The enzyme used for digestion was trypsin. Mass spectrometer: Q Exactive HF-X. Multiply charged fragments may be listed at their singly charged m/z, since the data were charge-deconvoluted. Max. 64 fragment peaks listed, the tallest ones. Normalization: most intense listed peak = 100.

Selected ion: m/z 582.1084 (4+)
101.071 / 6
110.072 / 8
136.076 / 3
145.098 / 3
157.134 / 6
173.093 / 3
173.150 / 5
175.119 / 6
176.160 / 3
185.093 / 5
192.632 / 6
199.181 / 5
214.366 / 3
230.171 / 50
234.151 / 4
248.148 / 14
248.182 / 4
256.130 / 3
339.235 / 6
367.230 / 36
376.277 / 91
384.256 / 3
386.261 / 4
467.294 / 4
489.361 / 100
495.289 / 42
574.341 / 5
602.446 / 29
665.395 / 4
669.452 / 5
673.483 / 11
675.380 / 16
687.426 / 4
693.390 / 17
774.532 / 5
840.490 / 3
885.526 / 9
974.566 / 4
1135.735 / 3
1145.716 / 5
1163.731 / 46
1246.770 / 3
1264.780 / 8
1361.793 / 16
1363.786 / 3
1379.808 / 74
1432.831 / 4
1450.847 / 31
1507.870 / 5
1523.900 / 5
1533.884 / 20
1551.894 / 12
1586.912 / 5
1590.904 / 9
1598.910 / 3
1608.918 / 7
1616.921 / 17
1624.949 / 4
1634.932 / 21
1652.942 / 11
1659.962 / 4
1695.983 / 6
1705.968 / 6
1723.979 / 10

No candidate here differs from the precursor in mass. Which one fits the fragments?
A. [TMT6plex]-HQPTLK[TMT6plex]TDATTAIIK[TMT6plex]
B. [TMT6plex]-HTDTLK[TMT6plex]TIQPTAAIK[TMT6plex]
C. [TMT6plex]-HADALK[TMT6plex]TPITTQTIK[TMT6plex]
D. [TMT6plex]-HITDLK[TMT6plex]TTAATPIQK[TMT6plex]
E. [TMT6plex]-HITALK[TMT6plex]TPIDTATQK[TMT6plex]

The answer is [TMT6plex]-HQPTLK[TMT6plex]TDATTAIIK[TMT6plex], option A. The number of matched b and y ions is 16 for A, 3 for B, 3 for C, 2 for D and 3 for E.

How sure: 99%
Assignments: [(101.071, "Imm-Q"), (110.072, "Imm-H"), (145.098, "internal AT-CO"), (173.093, "internal AT"), (230.171, "intact tag"), (248.148, "b2++"), (339.235, "a1"), (367.230, "b1"), (376.277, "y1"), (467.294, "a2"), (489.361, "y2"), (495.289, "b2"), (574.341, "internal K[TMT6plex]TD"), (602.446, "y3"), (665.395, "a4"), (669.452, "internal PTLK[TMT6plex]"), (673.483, "y4"), (675.380, "b4-H2O"), (687.426, "internal LK[TMT6plex]TD"), (693.390, "b4"), (774.532, "y5"), (885.526, "internal PTLK[TMT6plex]TD"), (1135.735, "a6"), (1145.716, "b6-H2O"), (1163.731, "b6"), (1246.770, "b7-H2O"), (1264.780, "b7"), (1361.793, "b8-H2O"), (1379.808, "b8"), (1432.831, "b9-H2O"), (1450.847, "b9"), (1523.900, "a10"), (1533.884, "b10-H2O"), (1551.894, "b10"), (1624.949, "a11"), (1634.932, "b11-H2O"), (1652.942, "b11"), (1695.983, "a12"), (1705.968, "b12-H2O"), (1723.979, "b12")]